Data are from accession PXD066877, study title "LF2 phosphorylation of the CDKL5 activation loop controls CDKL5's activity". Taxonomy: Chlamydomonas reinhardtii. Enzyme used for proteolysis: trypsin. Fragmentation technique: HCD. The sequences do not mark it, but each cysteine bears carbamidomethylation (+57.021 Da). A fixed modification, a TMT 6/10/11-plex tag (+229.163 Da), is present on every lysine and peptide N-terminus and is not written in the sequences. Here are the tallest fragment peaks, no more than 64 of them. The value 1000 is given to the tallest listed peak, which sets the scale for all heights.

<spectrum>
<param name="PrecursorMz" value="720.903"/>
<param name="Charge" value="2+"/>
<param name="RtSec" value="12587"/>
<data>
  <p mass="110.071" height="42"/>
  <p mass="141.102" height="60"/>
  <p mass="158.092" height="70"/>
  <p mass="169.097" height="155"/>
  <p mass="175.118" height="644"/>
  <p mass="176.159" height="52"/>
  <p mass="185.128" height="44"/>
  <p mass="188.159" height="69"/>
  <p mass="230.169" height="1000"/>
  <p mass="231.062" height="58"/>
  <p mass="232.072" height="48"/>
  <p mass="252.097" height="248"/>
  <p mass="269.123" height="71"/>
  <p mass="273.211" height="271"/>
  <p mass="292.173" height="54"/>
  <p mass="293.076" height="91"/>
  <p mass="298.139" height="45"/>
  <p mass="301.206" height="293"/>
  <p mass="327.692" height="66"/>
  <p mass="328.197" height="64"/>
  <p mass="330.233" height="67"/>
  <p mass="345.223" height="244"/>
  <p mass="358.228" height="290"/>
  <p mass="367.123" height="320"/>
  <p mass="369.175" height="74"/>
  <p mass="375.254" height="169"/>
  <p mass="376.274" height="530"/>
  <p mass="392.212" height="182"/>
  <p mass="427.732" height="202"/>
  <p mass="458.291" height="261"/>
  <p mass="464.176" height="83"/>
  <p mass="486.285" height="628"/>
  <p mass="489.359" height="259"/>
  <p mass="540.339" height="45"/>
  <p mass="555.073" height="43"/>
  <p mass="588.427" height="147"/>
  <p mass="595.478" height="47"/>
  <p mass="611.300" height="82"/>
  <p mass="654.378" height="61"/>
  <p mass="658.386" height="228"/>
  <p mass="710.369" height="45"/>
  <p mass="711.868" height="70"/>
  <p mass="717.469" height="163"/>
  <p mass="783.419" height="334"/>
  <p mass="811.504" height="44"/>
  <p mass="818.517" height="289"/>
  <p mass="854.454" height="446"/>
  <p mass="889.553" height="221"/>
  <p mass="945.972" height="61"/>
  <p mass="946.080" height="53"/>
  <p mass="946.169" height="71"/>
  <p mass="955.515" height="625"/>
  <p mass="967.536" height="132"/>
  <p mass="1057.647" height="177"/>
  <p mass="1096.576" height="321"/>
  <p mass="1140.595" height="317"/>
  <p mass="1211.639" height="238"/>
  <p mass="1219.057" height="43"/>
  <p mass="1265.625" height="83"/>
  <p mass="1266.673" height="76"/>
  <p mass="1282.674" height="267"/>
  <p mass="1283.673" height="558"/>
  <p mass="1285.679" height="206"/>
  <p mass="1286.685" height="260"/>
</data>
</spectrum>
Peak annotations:
  141.102 internal-PA-CO
  158.092 y1-NH3
  169.097 internal-PA
  175.118 y1
  185.128 internal-AL
  230.169 cleaved tag
  273.211 a1
  298.139 internal-PAE
  301.206 b1
  328.197 y3-NH3
  330.233 a2
  345.223 y3
  358.228 b2
  369.175 internal-PAEA
  458.291 a3
  486.285 b3
  611.300 internal-PAEALE
  654.378 b5
  658.386 y6
  783.419 b6
  854.454 b7
  955.515 y9
  967.536 b8
  1096.576 b9
  1140.595 y11
  1266.673 b11
Putative IDs:
- AGQPAEALEVAR (prob. 0.99)
Modifications: only the fixed ones
Molecular formula: C59[13C]4H106N17[15N]O20
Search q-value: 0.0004
Source protein: Uncharacterized protein (CHLRE_16g678808v5, A0A2K3CU23)
Location: 263-274
Species: Chlamydomonas reinhardtii
Observed mass: 1439.791 Da